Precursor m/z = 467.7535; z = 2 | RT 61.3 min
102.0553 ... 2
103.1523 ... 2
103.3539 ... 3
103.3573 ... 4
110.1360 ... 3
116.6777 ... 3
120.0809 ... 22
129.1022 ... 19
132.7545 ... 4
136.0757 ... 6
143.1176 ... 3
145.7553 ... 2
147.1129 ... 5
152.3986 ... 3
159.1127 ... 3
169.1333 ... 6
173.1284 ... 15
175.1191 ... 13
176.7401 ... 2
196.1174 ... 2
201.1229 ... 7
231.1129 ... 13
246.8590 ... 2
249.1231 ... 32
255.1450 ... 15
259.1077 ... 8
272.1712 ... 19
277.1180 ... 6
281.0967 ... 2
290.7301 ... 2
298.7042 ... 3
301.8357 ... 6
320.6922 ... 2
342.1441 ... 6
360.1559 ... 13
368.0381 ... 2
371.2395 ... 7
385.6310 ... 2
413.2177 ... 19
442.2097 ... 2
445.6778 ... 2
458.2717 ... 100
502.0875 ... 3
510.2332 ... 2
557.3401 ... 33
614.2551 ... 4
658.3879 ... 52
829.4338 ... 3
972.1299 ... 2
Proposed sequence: EFTVSVPR
Confidence: 99%
Close rivals: -
Modifications: none | Calculated mass: 933.4920 Da | Mass error: +0.5 ppm | Intensity explained: 70% | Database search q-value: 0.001 | Source protein: Renin receptor (ATP6AP2, A0A2B4RYV7) | Residues: 250-257 | Protein's organism: Stylophora pistillata | Neutral mass: 933.492 Da
Identified fragments: 458.2717 is y4; 658.3879 is y6; 557.3401 is y5; 249.1231 is a2; 120.0809 is imm(F); 272.1712 is y2; 173.1284 is int(TV-CO); 255.1450 is y2-NH3; 175.1191 is y1; 360.1559 is b3-H2O; 259.1077 is b2-H2O; 371.2395 is y3; 201.1229 is int(TV); 277.1180 is b2; 102.0553 is a1; 320.6922 is y6-H2O++

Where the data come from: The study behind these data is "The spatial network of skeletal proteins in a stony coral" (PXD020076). Biological source: Stylophora pistillata. Recorded for this sample: material: skeleton (cleaned skeletal powder); treatment: BS3 cross-linking; extract: EDTA-soluble skeletal organic matrix. The protein sample was treated with trypsin for digestion. Measured on Q Exactive HF.